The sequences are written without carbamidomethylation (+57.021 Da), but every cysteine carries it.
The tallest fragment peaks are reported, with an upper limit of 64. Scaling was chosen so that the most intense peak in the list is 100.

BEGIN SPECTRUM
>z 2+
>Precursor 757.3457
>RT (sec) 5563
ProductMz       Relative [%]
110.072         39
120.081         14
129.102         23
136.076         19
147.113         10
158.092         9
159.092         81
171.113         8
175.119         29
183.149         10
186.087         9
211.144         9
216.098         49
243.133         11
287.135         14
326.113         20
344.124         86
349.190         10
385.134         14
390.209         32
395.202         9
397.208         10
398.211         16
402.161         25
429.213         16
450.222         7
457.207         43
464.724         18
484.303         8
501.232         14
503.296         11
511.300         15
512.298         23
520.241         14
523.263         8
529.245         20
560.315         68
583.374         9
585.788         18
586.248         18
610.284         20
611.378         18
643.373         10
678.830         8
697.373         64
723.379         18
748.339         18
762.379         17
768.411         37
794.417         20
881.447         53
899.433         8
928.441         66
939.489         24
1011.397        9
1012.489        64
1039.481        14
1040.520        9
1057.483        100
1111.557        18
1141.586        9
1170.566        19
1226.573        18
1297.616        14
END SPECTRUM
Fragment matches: 175.119 is y1, 390.209 is y4, 503.296 is y5, 560.315 is y6, 697.373 is y7, 349.190 is y7^2, 768.411 is y8, 928.441 is y9, 464.724 is y9^2, 1057.483 is y10, 529.245 is y10^2, 1170.566 is y11, 585.788 is y11^2, 678.830 is y12^2, 344.124 is b2, 457.207 is b3, 586.248 is b4, 1011.397 is b8, 158.092 is y1-17, 1039.481 is y10-18, 520.241 is y10-18^2, 326.113 is b2-18, 429.213 is a3, 748.339 is prec-18^2, 171.113 is int(GI), 216.098 is int(GGT), 243.133 is int(IE), 110.072 is Imm-H, 159.092 is Imm-W
Matches:
#1 [Formyl]-EWIECAHGIGGTR | 90%
Elemental formula: C64H96N20O21S
Theoretical neutral mass: 1512.6780 Da
Explained intensity: 61%
Protein match: NADH dehydrogenase [ubiquinone] iron-sulfur protein 5 (Ndufs5, Q99LY9)
Organism: Mus musculus

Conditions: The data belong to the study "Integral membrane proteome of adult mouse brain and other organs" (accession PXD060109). Origin (species): Mus musculus. The sample: genotype: wild type; material: heart; extract: integral membrane fraction (carbonate-extracted); time: adult. Cleavage enzyme: trypsin.